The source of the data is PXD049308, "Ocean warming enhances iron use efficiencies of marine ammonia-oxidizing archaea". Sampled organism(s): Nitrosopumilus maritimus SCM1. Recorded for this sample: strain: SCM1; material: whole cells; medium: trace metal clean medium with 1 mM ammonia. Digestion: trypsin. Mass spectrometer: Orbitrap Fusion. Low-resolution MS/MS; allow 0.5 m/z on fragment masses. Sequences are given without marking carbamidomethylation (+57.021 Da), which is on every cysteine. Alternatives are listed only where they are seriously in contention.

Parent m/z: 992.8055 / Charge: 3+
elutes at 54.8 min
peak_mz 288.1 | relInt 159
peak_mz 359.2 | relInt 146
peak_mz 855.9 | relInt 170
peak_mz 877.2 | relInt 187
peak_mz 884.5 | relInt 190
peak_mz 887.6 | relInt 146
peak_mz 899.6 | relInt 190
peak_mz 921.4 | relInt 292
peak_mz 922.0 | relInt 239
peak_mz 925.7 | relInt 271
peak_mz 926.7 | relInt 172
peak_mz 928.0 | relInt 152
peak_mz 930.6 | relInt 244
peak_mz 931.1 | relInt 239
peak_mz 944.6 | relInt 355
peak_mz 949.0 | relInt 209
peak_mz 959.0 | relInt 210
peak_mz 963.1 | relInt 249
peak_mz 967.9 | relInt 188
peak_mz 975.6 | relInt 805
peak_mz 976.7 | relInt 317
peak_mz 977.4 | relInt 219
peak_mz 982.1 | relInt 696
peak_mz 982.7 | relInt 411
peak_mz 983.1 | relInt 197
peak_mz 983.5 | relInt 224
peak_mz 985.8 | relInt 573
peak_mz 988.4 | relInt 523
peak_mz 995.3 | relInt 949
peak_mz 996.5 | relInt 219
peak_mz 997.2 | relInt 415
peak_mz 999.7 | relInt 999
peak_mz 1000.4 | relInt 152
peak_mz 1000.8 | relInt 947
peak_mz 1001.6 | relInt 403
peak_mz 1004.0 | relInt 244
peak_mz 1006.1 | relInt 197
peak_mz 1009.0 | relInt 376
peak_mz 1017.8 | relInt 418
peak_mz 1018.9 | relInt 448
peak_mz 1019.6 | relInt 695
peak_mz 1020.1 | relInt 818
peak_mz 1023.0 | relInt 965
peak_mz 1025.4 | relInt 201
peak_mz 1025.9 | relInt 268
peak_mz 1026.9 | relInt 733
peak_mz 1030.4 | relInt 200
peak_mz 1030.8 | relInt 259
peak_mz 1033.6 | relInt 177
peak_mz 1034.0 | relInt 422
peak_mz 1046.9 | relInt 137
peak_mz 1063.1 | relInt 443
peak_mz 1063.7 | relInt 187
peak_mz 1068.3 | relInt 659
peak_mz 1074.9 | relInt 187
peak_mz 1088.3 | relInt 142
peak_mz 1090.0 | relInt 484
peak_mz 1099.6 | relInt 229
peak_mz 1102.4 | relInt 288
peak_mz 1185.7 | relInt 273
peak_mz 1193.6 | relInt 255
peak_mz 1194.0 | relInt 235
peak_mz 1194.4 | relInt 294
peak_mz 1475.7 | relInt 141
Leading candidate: GKPVAICGLGDAAGYADNFVDAMEELHR (0.60) / something else (0.40)
Peak assignments:
1193.6,b13-NH3
930.6,b19-H2O^2
1099.6,y9
983.5,y8-NH3
1000.4,y8
1475.7,y12
1046.9,b21^2